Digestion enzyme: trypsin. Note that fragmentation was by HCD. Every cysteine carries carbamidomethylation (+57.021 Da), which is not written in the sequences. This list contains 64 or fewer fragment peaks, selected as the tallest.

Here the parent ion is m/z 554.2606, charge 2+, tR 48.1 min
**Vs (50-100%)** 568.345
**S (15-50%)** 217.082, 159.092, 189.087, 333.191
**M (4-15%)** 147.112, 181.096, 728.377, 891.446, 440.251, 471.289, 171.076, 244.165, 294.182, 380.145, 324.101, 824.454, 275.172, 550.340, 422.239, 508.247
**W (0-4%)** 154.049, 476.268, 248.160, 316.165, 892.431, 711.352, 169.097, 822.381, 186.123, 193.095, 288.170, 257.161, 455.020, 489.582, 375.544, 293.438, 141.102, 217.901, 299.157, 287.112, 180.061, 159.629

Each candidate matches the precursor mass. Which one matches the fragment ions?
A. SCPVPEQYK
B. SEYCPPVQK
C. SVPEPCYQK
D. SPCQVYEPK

Which one? B, SEYCPPVQK.

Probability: 0.99
Fragment assignments: y1 = 147.112, a2 = 189.087, b2 = 217.082, y2-H2O = 257.161, y2 = 275.172, internal PPV = 294.182, internal YC = 324.101, b3 = 380.145, internal PPVQ = 422.239, y4 = 471.289, y5 = 568.345, y6-NH3 = 711.352, y6 = 728.377, y7 = 891.446